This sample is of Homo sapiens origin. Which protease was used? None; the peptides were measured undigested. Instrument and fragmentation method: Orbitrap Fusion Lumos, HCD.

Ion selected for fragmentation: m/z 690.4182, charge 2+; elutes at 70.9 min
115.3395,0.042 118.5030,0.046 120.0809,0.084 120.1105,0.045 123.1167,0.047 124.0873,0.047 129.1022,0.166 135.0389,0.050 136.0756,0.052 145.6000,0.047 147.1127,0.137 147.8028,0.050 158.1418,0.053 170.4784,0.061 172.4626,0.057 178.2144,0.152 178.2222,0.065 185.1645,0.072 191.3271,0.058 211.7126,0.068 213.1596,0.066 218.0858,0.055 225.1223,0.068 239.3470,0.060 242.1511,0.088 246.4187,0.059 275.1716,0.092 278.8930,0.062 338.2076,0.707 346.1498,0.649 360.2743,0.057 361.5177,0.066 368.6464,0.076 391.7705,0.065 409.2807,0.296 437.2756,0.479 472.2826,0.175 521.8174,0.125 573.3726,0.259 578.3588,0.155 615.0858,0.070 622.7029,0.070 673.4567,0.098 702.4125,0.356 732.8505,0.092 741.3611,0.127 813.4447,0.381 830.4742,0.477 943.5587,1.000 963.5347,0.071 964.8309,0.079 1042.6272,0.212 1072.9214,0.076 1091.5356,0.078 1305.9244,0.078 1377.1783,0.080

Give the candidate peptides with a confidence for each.
(-17.03)-QILVLQEGKLQK (99%)

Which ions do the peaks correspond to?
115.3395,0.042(none) 118.5030,0.046(none) 120.0809,0.084(none) 120.1105,0.045(none) 123.1167,0.047(none) 124.0873,0.047(none) 129.1022,0.166(y(1)-H2O) 135.0389,0.050(none) 136.0756,0.052(none) 145.6000,0.047(none) 147.1127,0.137(y(1)) 147.8028,0.050(none) 158.1418,0.053(none) 170.4784,0.061(none) 172.4626,0.057(none) 178.2144,0.152(none) 178.2222,0.065(none) 185.1645,0.072(int(LV-CO)) 191.3271,0.058(none) 211.7126,0.068(none) 213.1596,0.066(int(LV)) 218.0858,0.055(none) 225.1223,0.068(b(2)) 239.3470,0.060(none) 242.1511,0.088(int(LQ)) 246.4187,0.059(none) 275.1716,0.092(y(2)) 278.8930,0.062(none) 338.2076,0.707(b(3)) 346.1498,0.649(none) 360.2743,0.057(none) 361.5177,0.066(none) 368.6464,0.076(none) 391.7705,0.065(none) 409.2807,0.296(a(4)) 437.2756,0.479(b(4)) 472.2826,0.175(y(8)^2) 521.8174,0.125(y(9)^2) 573.3726,0.259(y(5)) 578.3588,0.155(y(10)^2) 615.0858,0.070(none) 622.7029,0.070(none) 673.4567,0.098(none) 702.4125,0.356(y(6)) 732.8505,0.092(none) 741.3611,0.127(none) 813.4447,0.381(y(7)-NH3) 830.4742,0.477(y(7)) 943.5587,1.000(y(8)) 963.5347,0.071(none) 964.8309,0.079(none) 1042.6272,0.212(y(9)) 1072.9214,0.076(none) 1091.5356,0.078(none) 1305.9244,0.078(none) 1377.1783,0.080(none)

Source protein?
Antigen peptide transporter 2 (TAP2, Q03519), residues 671 to 682.

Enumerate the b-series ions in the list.
b2, b3 and b4.

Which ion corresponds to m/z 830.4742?
m/z 830.4742: y(7), the last 7 residues (QEGKLQK), charge 1+.